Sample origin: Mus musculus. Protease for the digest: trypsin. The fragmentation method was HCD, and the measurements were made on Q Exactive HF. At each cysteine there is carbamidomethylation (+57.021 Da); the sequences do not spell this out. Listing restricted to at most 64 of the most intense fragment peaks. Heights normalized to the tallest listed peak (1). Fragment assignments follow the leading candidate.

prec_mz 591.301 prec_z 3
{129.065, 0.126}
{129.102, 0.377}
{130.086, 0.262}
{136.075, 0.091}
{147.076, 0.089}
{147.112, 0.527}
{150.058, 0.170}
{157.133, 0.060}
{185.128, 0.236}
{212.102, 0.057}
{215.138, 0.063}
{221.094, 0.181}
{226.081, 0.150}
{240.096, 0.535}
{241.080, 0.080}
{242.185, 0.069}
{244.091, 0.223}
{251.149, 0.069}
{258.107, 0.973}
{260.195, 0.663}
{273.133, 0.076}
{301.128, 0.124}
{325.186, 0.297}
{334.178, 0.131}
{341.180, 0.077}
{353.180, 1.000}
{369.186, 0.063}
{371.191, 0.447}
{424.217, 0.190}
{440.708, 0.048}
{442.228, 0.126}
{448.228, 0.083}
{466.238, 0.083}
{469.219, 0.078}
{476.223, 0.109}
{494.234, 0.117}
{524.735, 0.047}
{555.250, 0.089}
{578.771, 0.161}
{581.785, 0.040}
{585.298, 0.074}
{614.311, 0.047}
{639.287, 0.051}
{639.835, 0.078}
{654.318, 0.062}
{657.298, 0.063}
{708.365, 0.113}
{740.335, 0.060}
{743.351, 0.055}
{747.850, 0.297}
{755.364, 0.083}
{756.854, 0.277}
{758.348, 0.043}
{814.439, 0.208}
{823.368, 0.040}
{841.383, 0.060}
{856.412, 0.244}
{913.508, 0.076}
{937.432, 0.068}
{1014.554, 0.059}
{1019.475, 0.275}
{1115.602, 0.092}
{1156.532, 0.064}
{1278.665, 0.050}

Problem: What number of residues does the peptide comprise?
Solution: Length: 15 residues.

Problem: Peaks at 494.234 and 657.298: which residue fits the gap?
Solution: The two peaks differ by 163.064; this matches tyrosine (Y), residue mass 163.063.

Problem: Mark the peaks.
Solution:
m/z 147.112: y1 +K
m/z 260.195: y2 +I
m/z 814.439: y7
m/z 913.508: y8 +V
m/z 1014.554: y9 +T
m/z 1115.602: y10 +T
m/z 1278.665: y11 +Y
m/z 639.835: y11++
m/z 708.365: y12++ +H
m/z 244.091: b2 +EN
m/z 494.234: b4 +LH
m/z 657.298: b5 +Y
m/z 758.348: b6 +T
m/z 756.854: b13++
m/z 129.102: y1-H2O
m/z 130.086: y1-NH3
m/z 242.185: y2-H2O
m/z 226.081: b2-H2O
m/z 476.223: b4-H2O
m/z 639.287: b5-H2O
m/z 740.335: b6-H2O
m/z 841.383: b7-H2O
m/z 747.850: b13-H2O++
m/z 466.238: a4
m/z 585.298: p-H2O+++
m/z 369.186: internal-DRP
m/z 136.075: imm(Y)

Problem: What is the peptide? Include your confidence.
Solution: ENLHYTTVADRPDIK, confident

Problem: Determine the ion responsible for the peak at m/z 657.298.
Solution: The ion b5 gives the peak at m/z 657.298; it corresponds to the first 5 residues (ENLHY), charge 1+.

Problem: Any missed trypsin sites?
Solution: Missed cleavages: none.